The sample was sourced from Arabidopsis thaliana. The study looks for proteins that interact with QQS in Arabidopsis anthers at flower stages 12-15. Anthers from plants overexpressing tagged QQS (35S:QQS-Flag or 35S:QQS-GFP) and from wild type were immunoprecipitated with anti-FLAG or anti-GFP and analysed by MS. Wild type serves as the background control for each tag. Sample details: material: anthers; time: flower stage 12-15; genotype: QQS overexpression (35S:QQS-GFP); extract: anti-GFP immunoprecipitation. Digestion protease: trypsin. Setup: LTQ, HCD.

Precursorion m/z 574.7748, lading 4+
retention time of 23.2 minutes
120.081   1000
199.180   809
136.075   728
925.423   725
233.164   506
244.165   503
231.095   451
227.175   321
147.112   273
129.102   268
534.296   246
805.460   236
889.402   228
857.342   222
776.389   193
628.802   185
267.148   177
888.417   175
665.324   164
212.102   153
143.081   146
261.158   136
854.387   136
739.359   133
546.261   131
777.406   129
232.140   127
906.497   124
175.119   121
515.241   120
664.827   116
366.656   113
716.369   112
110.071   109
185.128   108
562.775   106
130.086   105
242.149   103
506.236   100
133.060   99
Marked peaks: Imm-H 110.071, y1-H2O 129.102, y1-NH3 130.086, Imm-Y 136.075, y1 147.112, y2 244.165, b6++ 366.656, b9-H2O++ 506.236, b9++ 515.241, b10-H2O++ 562.775, b11++ 628.802, b8-NH3 925.423
Ranked matches:
1. VHNEHDPISLNYTSGTTADPK (90%)
Molecular formula: C98H150N28O36
Calculated monoisotopic mass: 2295.0768 Da
Precursor mass error: -2.9 ppm
Matched intensity: 34%
Cleavages seen: 5 of 20
Order taken from the database: V1-D6, P7-S9, L10-N11, Y12-D19